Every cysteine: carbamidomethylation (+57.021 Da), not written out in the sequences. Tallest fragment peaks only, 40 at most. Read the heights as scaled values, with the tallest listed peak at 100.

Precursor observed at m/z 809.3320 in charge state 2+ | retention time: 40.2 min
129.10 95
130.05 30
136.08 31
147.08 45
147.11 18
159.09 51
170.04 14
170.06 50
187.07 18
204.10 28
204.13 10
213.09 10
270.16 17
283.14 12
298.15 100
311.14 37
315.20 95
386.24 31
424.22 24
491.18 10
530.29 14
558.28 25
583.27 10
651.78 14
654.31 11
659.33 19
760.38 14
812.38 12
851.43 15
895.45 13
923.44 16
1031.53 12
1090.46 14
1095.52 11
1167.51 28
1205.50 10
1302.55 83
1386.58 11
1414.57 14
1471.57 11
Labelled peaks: 130.05 -> y1-NH3; 136.08 -> Imm-Y; 147.08 -> y1; 187.07 -> y2-NH3; 204.10 -> y2; 530.29 -> a5; 558.28 -> b5; 659.33 -> b6; 760.38 -> b7; 895.45 -> a8; 923.44 -> b8; 1167.51 -> b10; 1386.58 -> a12; 1414.57 -> b12
Sequence: RGNMVTTYT[+27.9949]DCSGQ - 85%; other - 15%
Mods: formylation on T9 | Chemical formula: C63H100N20O26S2 | Calculated monoisotopic mass: 1616.6559 Da | Precursor mass error: -4.0 ppm | Explained intensity: 28% | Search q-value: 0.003 | From protein: DnaJ homolog subfamily B member 9 (DNAJB9, Q9UBS3) | Protein positions: 210-223 | Species: Homo sapiens | Neutral mass: 1616.649 Da

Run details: The sample analysed here came from Homo sapiens. Conditions of this sample: material: tumor tissue; clinical group: adamantinomatous craniopharyngioma. Digestion was done with trypsin. Mass spectrometer: Q Exactive Plus. Fragmentation method: HCD.